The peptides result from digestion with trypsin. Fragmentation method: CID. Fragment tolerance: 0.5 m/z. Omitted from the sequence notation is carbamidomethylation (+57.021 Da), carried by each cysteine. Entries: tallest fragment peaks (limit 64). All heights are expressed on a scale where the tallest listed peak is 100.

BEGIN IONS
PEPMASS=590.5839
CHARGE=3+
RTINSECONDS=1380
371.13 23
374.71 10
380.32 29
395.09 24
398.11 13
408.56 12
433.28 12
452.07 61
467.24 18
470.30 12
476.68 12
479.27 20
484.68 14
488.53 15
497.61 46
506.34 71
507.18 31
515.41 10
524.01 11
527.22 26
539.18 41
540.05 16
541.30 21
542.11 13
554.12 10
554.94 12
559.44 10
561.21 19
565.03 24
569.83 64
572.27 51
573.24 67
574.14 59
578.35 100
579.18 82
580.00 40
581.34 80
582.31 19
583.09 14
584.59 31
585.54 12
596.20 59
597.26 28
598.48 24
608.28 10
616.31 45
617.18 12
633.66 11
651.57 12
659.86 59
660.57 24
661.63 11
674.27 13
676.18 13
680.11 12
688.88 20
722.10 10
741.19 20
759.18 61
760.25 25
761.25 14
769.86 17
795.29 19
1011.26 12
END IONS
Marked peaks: 395.09 y(3) | 452.07 y(4) | 539.18 y(5) | 596.20 y(6) | 759.18 y(7) | 380.32 y(7)(2+) | 795.29 b(7) | 398.11 b(7)(2+) | 1011.26 b(9) | 506.34 b(9)(2+) | 616.31 b(11)(2+) | 659.86 b(12)(2+) | 769.86 b(14)(2+) | 676.18 b(6)-H2O | 584.59 precursor-H2O(3+) | 540.05 y(5) iso1 | 760.25 y(7) iso1
Possible identities: {"SEHNEPTSEYGSGYGR": "99%"}
Calculated mass: 1768.7289 Da | Measured neutral mass: 1768.730 Da | Stretches of unproven order: S1-T7, S8-E9, G15-R16